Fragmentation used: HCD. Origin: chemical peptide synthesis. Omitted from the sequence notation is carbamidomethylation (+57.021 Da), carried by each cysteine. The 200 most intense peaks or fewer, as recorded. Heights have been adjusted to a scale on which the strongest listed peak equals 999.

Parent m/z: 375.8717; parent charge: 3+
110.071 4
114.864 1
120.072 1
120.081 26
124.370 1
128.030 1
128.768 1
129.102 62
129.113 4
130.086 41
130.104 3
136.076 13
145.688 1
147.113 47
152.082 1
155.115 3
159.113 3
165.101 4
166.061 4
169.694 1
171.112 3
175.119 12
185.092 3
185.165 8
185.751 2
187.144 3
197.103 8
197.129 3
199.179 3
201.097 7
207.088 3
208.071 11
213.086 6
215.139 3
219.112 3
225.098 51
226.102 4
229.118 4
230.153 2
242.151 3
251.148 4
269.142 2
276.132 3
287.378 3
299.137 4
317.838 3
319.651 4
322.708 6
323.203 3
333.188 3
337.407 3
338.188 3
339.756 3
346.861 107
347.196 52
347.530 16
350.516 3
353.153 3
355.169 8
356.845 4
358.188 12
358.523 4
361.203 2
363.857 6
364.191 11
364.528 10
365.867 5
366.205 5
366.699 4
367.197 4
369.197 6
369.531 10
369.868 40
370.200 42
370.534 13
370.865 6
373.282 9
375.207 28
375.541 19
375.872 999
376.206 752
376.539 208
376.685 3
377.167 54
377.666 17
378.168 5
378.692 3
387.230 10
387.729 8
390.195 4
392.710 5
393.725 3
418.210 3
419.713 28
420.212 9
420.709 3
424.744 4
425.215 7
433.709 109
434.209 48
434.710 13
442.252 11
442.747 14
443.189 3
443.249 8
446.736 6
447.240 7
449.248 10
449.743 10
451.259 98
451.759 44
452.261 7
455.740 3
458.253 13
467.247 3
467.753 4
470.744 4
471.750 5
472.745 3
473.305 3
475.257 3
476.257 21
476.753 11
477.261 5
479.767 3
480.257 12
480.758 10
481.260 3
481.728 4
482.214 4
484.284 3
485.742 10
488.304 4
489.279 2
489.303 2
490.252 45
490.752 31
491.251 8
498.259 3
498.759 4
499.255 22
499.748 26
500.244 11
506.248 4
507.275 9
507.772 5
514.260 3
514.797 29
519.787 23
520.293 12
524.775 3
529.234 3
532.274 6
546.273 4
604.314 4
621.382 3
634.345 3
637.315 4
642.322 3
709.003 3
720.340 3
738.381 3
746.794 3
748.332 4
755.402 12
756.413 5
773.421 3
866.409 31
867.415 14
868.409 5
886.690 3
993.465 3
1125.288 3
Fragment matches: 147.113 [y1 +K], 373.282 [y3 +LI], 187.144 [y3(2+)], 488.304 [y4 +D], 322.708 [y5(2+) +R], 387.230 [y6(2+) +E], 451.259 [y7(2+) +Q], 519.787 [y8(2+) +H], 346.861 [y8(3+)], 225.098 [b2 +SH], 353.153 [b3 +Q], 319.651 [b5(2+) +ER], 866.409 [b7 +DL], 433.709 [b7(2+)], 490.252 [b8(2+) +I], 129.102 [y1-H2O], 130.086 [y1-NH3], 442.252 [y7-H2O(2+)], 442.747 [y7-NH3(2+)], 207.088 [b2-H2O], 197.103 [a2], 369.868 [precursor-H2O(3+)], 370.200 [precursor-NH3(3+)], 375.872 [precursor(3+)], 229.118 [internal-DL], 514.260 [internal-ERDL], 529.234 [internal-QERD], 110.071 [imm. H], 129.113 [imm. R], 130.104 [y1-H2O iso1], 226.102 [b2 iso1], 347.196 [y8(3+) iso1], 347.530 [y8(3+) iso2], 370.534 [precursor-NH3(3+) iso1], 370.865 [precursor-NH3(3+) iso2], 376.206 [precursor(3+) iso1], 376.539 [precursor(3+) iso2], 387.729 [y6(2+) iso1], 434.209 [b7(2+) iso1], 434.710 [b7(2+) iso2], 443.249 [y7-NH3(2+) iso1], 451.759 [y7(2+) iso1], 452.261 [y7(2+) iso2], 489.303 [y4 iso1], 490.752 [b8(2+) iso1], 491.251 [b8(2+) iso2], 520.293 [y8(2+) iso1], 867.415 [b7 iso1]
Proposed sequence: SHQERDLIK, 99%
Molecular formula: C47H80N16O16
Calculated monoisotopic mass: 1124.5938 Da
Error: -0.5 ppm
Cleavages seen: 8 of 8
Order not fixed by the main ion series: none